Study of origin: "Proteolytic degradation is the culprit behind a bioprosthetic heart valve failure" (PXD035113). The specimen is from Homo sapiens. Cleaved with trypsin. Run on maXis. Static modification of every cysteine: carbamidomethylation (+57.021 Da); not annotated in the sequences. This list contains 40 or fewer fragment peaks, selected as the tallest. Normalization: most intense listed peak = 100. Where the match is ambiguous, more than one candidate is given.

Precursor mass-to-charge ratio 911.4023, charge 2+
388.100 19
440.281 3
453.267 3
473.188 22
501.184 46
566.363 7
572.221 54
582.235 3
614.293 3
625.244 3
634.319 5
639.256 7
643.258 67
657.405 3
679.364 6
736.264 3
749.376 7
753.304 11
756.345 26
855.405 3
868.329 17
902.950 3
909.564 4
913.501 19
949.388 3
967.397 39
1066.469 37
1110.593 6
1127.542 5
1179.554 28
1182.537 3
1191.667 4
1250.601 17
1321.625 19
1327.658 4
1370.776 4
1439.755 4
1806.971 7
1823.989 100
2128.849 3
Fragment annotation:
388.100 b3
473.188 a4
501.184 b4
572.221 b5
582.235 y5
625.244 b6-18
639.256 y6
643.258 b6
753.304 y7
756.345 b7
855.405 b8
868.329 y8
949.388 y9-18
967.397 y9
1066.469 y10
1179.554 y11
1250.601 y12
1321.625 y13
Candidate sequences:
1. (ac)-DDDIAALVVDNGSGMCK (near certain, 99%)
Theoretical neutral mass: 1820.7921 Da
Error: -1.1 ppm
Backbone bonds with an ion: 10 of 16
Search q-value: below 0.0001
Species: Homo sapiens
Observed mass: 1820.790 Da